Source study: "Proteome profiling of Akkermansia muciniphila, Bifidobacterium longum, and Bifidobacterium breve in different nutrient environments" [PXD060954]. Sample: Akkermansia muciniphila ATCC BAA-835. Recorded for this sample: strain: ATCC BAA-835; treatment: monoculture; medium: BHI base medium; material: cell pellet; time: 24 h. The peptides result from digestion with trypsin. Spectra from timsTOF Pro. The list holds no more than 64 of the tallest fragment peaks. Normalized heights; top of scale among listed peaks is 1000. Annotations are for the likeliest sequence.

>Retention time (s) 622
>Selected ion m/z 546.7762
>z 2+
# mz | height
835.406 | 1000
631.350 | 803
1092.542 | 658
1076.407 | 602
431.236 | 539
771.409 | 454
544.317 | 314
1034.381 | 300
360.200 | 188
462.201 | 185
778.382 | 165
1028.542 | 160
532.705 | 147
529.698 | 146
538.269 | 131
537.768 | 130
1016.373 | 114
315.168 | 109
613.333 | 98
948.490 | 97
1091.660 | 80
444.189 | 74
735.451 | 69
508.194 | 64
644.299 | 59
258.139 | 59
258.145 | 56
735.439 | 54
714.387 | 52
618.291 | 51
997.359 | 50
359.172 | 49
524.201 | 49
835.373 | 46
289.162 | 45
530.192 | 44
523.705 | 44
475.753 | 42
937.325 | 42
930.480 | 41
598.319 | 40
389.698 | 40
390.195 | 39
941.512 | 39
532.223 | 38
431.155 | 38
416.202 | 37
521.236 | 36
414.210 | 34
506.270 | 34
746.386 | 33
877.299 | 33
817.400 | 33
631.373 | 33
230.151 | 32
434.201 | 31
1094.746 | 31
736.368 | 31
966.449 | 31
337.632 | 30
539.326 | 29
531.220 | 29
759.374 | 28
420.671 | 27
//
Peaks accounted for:
230.151 a3
258.145 b3
289.162 y2
315.168 b4
360.200 y3
389.698 y7^2
414.210 y4-17
431.236 y4
444.189 b5-18
462.201 b5
531.220 b6-18
537.768 p-18^2
538.269 p-17^2
544.317 y5
598.319 b7-64
613.333 y6-18
631.350 y6
644.299 b7-18
714.387 y7-64
771.409 y8-64
778.382 y7
817.400 y8-18
835.406 y8
930.480 y9-18
941.512 y10-64
948.490 y9
1092.542 p
Putative peptide: SGIGM(ox)SIAANR (almost certain)
Formula: C43H77N15O16S
Calculated monoisotopic mass: 1091.5393 Da
Intensity explained: 66%
Bond coverage: 8 of 10
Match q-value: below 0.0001
Source protein: Serine hydroxymethyltransferase (glyA, B2UM06)
Order not fixed by the main ion series: S1-G2, N10-R11